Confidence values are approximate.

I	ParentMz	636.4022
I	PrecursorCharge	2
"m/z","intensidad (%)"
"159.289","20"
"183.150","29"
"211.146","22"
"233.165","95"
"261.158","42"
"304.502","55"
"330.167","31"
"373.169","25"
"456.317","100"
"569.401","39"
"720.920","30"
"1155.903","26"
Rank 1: FLTEVLLPIVK (0.90)
Modifications: none; Elemental formula: C63H106N12O15; Monoisotopic mass: 1270.7901 Da; Error: -0.2 ppm; Backbone bonds with an ion: 3 of 10; From protein: Mediator of RNA polymerase II transcription subunit 23 (MED23, Q9ULK4); Measured neutral mass: 1270.790 Da
Fragment ions:
456.317  y4
569.401  y5 +L
261.158  b2 +FL
233.165  a2
183.150  int. LP-CO
211.146  int. LP
330.167  int. TEV

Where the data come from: The sample was prepared from Homo sapiens. The sample: material: cells; extract: streptavidin pull-down of biotinylated proteins. The protein sample was treated with trypsin for digestion. Data were collected on Q Exactive HF. Charge deconvolution was applied to those fragments whose charge was readable.